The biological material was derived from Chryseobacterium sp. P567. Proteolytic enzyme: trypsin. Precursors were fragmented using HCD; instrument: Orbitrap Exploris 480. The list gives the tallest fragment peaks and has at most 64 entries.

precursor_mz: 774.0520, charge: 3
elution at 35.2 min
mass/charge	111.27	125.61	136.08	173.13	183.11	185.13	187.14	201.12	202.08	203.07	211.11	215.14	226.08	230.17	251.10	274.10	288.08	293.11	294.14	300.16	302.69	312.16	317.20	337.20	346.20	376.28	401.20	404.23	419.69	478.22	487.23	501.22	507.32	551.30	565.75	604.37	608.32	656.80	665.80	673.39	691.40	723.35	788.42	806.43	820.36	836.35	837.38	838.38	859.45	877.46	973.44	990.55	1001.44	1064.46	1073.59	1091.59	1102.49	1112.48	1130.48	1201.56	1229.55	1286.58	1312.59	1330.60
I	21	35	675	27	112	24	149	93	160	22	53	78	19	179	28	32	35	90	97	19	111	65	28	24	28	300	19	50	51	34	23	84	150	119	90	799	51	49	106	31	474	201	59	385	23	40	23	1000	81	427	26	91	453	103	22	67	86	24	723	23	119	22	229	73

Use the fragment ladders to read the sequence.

The precursor ion at m/z 774.0520 carries charge 3+, so its neutral mass is 2319.134 Da.

Take water plus a proton (19.018) as the start and read the y series from the C-terminus:
y1 376.28: +357.26 = K(+229.16)
y2 507.32: +131.04 = M
y3 604.37: +97.05 = P
y4 691.40: +87.03 = S
y5 806.43: +115.03 = D
y6 877.46: +71.03 = A
y7 990.55: +113.09 = L/I
y8 1091.59: +101.04 = T
Remainder from the last y ion to MH+: 1228.55 = a gap, not read here

Beginning at a proton (1.007), read the b ions from the N-terminus:
b1 317.20: +316.19 = S with the terminal +229.16
b2 404.23: +87.03 = S
b3 551.30: +147.07 = F
b4 608.32: +57.02 = G
b5 723.35: +115.03 = D
b6 838.38: +115.03 = D
b7 1001.44: +163.06 = Y
b8 1130.48: +129.04 = E
b9 1229.55: +99.07 = V
b10 1330.60: +101.05 = T

This spectrum was matched to (+229.16)-SSFGDDYEVTIADSPMK(+229.16), which has a computed mass of 2319.135 Da. Caveat: nothing in these steps tells L from I.

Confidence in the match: 99%
Identified fragments: 838.38 is b6 | 604.37 is y3 | 1130.48 is b8 | 136.08 is immonium Y | 691.40 is y4 | 1001.44 is b7 | 877.46 is y6 | 806.43 is y5 | 376.28 is y1 | 1312.59 is b10-H2O | 723.35 is b5 | 230.17 is intact tag | 507.32 is y2 | 187.14 is internal-TI-CO | 551.30 is b3 | 1229.55 is b9 | 183.11 is internal-VT-H2O | 302.69 is y3++ | 201.12 is internal-VT | 990.55 is y7 | 293.11 is internal-YE | 1102.49 is a8 | 859.45 is y6-H2O | 215.14 is internal-TI | 1330.60 is b10 | 1091.59 is y8 | 788.42 is y5-H2O | 608.32 is b4 | 404.23 is b2 | 288.08 is internal-GDD | 274.10 is internal-ADS | 673.39 is y4-H2O | 317.20 is b1 | 346.20 is y4++ | 173.13 is internal-VT-CO | 973.44 is a7 | 185.13 is internal-IA | 1112.48 is b8-H2O | 337.20 is y4-H2O++ | 1201.56 is a9 | 820.36 is b6-H2O | 1073.59 is y8-H2O | 203.07 is internal-DS | 300.16 is internal-IAD | 401.20 is internal-TIAD